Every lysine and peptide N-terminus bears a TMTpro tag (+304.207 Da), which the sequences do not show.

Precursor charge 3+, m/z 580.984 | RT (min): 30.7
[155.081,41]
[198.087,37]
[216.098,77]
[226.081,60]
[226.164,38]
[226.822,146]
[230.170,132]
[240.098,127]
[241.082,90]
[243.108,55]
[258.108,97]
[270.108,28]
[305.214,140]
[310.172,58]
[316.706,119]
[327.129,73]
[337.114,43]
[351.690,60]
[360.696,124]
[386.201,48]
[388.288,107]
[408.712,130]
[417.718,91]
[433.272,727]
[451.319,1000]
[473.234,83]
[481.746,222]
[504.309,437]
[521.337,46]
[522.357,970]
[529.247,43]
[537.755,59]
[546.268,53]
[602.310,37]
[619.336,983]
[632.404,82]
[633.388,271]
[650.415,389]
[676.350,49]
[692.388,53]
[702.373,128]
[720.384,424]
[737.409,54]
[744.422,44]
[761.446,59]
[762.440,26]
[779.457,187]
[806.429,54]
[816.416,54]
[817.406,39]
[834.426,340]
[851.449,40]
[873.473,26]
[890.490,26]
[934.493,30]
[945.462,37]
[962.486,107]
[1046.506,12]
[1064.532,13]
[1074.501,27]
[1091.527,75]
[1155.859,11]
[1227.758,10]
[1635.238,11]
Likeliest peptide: QADTNQEQAK
Conf.: 99%
Next best: none
Modified residues: only the fixed ones
Chemical formula: C60[13C]14H123N17[15N]4O26
Calculated monoisotopic mass: 1739.9299 Da
Explained intensity: 77%
Residues the ladder does not order: none
Peak assignments: 198.087 TN-H2O internal, 216.098 TN internal, 226.164 y1++, 240.098 QE-H2O internal, 243.108 NQ internal, 258.108 QE internal, 305.214 whole tag, 433.272 b1, 451.319 y1, 504.309 b2, 522.357 y2, 602.310 b3-NH3, 619.336 b3, 632.404 y3-H2O, 633.388 y3-NH3, 650.415 y3, 692.388 a4, 702.373 b4-H2O, 720.384 b4, 761.446 y4-H2O, 779.457 y4, 806.429 a5, 816.416 b5-H2O, 817.406 b5-NH3, 834.426 b5, 890.490 y5-NH3, 934.493 a6, 945.462 b6-NH3, 962.486 b6, 1074.501 b7-NH3, 1091.527 b7

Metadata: Peptides were generated by digestion with trypsin. The data come from Orbitrap Fusion Lumos.